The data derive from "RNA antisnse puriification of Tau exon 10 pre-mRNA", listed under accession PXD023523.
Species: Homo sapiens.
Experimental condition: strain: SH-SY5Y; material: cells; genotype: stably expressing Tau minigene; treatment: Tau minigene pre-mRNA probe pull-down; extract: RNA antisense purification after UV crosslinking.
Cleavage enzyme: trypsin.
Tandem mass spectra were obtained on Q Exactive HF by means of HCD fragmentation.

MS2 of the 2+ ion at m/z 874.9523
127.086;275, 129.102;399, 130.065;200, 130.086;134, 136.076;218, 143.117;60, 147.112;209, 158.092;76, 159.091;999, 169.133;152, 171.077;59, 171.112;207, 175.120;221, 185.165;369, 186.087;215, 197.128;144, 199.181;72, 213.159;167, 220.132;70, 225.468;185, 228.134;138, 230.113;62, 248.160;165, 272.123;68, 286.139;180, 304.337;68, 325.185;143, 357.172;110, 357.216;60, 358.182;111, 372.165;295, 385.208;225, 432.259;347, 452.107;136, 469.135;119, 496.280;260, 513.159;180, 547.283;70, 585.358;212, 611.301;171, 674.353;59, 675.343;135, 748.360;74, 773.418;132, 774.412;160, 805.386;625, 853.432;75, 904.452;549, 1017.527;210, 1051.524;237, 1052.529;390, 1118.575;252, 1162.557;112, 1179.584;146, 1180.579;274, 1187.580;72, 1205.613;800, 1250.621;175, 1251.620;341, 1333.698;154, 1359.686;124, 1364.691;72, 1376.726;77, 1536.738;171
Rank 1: IVGDLAQFMVQN[Deamidated]GLSR
Reliability: probable
Could also be: IVGDLAQ[Deamidated]FMVQNGLSR (outside chance)
Molecular formula: C76H125N21O24S
Theoretical neutral mass: 1747.8927 Da
Mass error: -1.5 ppm
From protein: Pyruvate carboxylase, mitochondrial (PC, P11498)
Residues: 913-928
Matched peaks (first sequence):
| m/z | ion |
|---|---|
| 1052.529 | y9 |
| 185.165 | a2 |
| 432.259 | y4 |
| 1251.620 | y11 |
| 1180.579 | y10 |
| 385.208 | b4 |
| 175.120 | y1 |
| 286.139 | int. GDL |
| 1536.738 | y14 |
| 213.159 | b2 |
| 774.412 | y7 |
| 675.343 | y6 |
| 1162.557 | y10-H2O |
| 158.092 | y1-NH3 |
| 1364.691 | y12 |
| 547.283 | y5 |
| 272.123 | int. VGD |
| 357.216 | a4 |
| 674.353 | y12-NH3²⁺ |